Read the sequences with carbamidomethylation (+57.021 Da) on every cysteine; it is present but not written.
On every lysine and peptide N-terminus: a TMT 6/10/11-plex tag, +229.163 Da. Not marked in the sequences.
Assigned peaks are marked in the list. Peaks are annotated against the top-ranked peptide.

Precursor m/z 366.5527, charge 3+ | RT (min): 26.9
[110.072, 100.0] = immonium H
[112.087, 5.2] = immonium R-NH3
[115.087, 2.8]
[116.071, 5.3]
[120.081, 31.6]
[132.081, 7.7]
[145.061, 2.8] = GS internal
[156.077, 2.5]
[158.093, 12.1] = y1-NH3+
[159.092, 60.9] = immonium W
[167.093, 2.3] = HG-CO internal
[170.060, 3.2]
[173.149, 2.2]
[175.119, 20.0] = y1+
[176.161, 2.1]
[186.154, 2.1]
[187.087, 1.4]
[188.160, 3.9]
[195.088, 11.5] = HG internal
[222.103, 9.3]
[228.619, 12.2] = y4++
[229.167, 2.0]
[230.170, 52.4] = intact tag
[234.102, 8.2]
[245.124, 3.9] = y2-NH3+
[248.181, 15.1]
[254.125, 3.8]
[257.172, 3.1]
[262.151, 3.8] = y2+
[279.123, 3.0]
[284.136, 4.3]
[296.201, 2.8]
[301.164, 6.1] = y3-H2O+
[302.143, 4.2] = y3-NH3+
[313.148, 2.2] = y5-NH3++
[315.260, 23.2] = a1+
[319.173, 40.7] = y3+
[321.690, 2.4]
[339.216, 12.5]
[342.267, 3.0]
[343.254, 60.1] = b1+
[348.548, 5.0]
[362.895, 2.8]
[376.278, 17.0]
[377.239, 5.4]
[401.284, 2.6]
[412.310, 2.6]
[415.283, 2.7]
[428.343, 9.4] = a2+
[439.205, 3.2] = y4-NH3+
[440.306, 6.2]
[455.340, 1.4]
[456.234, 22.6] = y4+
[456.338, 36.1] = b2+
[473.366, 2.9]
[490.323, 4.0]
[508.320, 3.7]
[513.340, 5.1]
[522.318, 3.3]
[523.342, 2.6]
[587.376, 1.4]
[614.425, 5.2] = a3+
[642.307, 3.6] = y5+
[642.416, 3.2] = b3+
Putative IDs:
#1 LLWHGSR, probability 99%
Precursor error: +1.7 ppm; Bond coverage: 6 of 6; Precursor neutral mass: 1096.636 Da; Residues whose order the peaks leave open: none

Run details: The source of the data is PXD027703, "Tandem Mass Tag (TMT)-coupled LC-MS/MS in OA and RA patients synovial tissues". Species sampled: Homo sapiens. The sample: run type: fraction series; material: synovial tissue; mixed groups: rheumatoid arthritis pools and osteoarthritis pools; extract: high pH reversed-phase peptide fraction. Cleaved with trypsin. Run on Q Exactive, fragmented with HCD.